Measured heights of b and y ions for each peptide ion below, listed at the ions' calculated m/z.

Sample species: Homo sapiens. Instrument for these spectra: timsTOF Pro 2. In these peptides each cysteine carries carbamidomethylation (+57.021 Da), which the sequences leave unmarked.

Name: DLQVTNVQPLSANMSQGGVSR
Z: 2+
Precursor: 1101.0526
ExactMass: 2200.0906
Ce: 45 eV
mzs: [357.177, 456.245, 475.262, 603.321, 671.336, 690.353, 770.404, 821.393, 898.463, 935.436, 1006.473, 1093.505, 1195.632, 1303.642, 1431.701]
intensities: [100, 53, 41, 42, 31, 64, 68, 47, 37, 45, 43, 39, 54, 35, 39]
ion: ["b3", "b4", "y5", "y6", "b6", "y7", "b7", "y8", "b8", "y9", "y10", "y11", "b11", "y13", "y14"]

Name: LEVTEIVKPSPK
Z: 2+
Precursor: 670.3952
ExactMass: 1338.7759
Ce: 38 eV
mzs: [243.134, 244.166, 331.198, 342.202, 428.250, 443.250, 556.345, 572.293, 655.414, 685.377, 768.498, 784.445, 897.540, 912.540, 998.588, 1009.593, 1096.625, 1097.656, 1226.699]
intensities: [52, 54, 27, 28, 46, 47, 37, 30, 51, 62, 29, 18, 50, 25, 100, 24, 16, 16, 9]
ion: ["b2", "y2", "y3", "b3", "y4", "b4", "y5", "b5", "y6", "b6", "y7", "b7", "y8", "b8", "y9", "b9", "b10", "y10", "y11"]

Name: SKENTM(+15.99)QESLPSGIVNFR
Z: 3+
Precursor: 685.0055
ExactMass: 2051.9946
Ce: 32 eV
mzs: [436.230, 445.248, 482.706, 535.299, 631.290, 648.383, 705.404, 707.303, 792.436, 835.361, 889.489, 1051.436, 1164.520]
intensities: [60, 100, 55, 40, 50, 26, 28, 23, 37, 24, 22, 44, 27]
ion: ["y3", "y8^2", "b8^2", "y4", "b11^2", "y5", "y6", "b6", "y7", "b7", "y8", "b9", "b10"]

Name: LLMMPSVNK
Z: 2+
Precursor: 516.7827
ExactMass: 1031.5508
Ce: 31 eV
mzs: [227.175, 261.156, 358.216, 360.224, 447.256, 489.256, 544.309, 675.349, 806.390, 919.474]
intensities: [53, 54, 51, 29, 24, 30, 98, 100, 73, 57]
ion: ["b2", "y2", "b3", "y3", "y4", "b4", "y5", "y6", "y7", "y8"]

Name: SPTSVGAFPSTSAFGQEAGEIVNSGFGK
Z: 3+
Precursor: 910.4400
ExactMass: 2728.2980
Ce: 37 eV
mzs: [286.140, 408.224, 472.240, 495.256, 539.780, 600.299, 604.301, 609.299, 696.841, 708.367, 747.367, 821.452, 844.420, 931.452, 991.976, 1007.516, 1078.553, 1119.532, 1129.540, 1190.569, 1337.637]
intensities: [52, 44, 32, 54, 79, 50, 72, 61, 100, 72, 64, 32, 26, 36, 72, 48, 70, 22, 52, 42, 37]
ion: ["b3", "y4", "b5", "y5", "y11^2", "b7", "y12^2", "y6", "y14^2", "y7", "b8", "y8", "b9", "b10", "y20^2", "y10", "y11", "b12", "y23^2", "b13", "b14"]

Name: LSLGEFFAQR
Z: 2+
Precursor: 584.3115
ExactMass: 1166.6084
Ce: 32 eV
mzs: [303.178, 371.229, 374.215, 500.271, 521.283, 668.352, 797.394, 854.416, 967.500, 993.504, 1054.532]
intensities: [33, 26, 61, 21, 55, 85, 19, 100, 32, 26, 34]
ion: ["y2", "b4", "y3", "b5", "y4", "y5", "y6", "y7", "y8", "b9", "y9"]

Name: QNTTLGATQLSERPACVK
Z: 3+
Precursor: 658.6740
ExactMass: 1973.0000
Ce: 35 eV
mzs: [530.284, 594.314, 644.838, 686.347, 700.860, 708.867, 730.403, 765.409, 815.933, 866.457, 915.453, 946.477, 1059.562, 1187.620]
intensities: [76, 62, 23, 77, 100, 91, 36, 71, 95, 91, 73, 65, 56, 30]
ion: ["y9^2", "y10^2", "y11^2", "b7", "b13^2", "y13^2", "y6", "y14^2", "y15^2", "y16^2", "b9", "y8", "y9", "y10"]

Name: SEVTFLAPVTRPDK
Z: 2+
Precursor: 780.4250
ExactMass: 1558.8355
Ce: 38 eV
mzs: [217.082, 417.198, 564.266, 616.341, 677.350, 748.388, 812.462, 845.440, 883.500, 996.584, 1143.652, 1201.658]
intensities: [24, 42, 29, 42, 27, 33, 100, 32, 55, 32, 24, 32]
ion: ["b2", "b4", "b5", "y5", "b6", "b7", "y7", "b8", "y8", "y9", "y10", "b11"]